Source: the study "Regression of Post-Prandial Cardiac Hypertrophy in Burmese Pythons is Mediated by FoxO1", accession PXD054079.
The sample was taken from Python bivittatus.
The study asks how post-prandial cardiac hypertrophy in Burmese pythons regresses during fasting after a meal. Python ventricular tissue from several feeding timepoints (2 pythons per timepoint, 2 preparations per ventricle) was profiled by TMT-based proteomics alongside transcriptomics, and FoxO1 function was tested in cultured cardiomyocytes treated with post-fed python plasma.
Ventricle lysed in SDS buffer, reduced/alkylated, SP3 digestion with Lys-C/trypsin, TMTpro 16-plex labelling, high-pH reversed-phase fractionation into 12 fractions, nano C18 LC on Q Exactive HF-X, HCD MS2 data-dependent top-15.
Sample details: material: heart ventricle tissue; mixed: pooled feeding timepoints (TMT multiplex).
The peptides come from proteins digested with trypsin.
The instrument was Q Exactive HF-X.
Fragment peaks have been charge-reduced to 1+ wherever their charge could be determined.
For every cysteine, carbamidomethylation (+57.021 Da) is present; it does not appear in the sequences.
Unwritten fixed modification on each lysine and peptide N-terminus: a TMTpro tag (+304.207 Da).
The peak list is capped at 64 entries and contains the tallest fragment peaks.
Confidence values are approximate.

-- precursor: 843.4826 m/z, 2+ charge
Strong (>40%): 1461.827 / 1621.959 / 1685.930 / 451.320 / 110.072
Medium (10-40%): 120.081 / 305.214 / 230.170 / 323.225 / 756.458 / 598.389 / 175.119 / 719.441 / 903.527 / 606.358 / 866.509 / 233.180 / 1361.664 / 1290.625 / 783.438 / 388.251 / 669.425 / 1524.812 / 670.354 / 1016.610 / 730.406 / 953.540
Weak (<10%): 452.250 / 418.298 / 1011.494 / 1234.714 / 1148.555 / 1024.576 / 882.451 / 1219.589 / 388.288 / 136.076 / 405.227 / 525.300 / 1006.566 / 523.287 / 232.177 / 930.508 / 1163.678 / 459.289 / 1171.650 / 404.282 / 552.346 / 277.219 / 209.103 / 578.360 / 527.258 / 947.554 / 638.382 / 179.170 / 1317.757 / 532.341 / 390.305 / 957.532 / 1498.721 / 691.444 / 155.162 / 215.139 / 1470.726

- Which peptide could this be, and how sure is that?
  M(ox)AFLFSAFK
Probability correct: 99%

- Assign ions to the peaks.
  120.08 (imm(F)), 305.21 (intact tag), 451.32 (y1), 452.25 (b1), 459.29 (b2-CH4SO), 523.29 (b2), 598.39 (y2), 606.36 (b3-CH4SO), 669.43 (y3), 670.35 (b3), 719.44 (b4-CH4SO), 756.46 (y4), 783.44 (b4), 866.51 (b5-CH4SO), 903.53 (y5), 930.51 (b5), 953.54 (b6-CH4SO), 1016.61 (y6), 1024.58 (b7-CH4SO), 1163.68 (y7), 1171.65 (b8-CH4SO), 1234.71 (y8)

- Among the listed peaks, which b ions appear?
  b1, b2, b3, b4 and b5.

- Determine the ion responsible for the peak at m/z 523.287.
  The ion at m/z 523.287 is b2, corresponding to the first 2 residues (MA), charge 1+.

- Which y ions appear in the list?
  y1, y2, y3, y4, y5, y6, y7 and y8.

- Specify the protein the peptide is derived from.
  Charged multivesicular body protein 7 (CHMP7, A0A9F2QBG7), residues 28 to 36.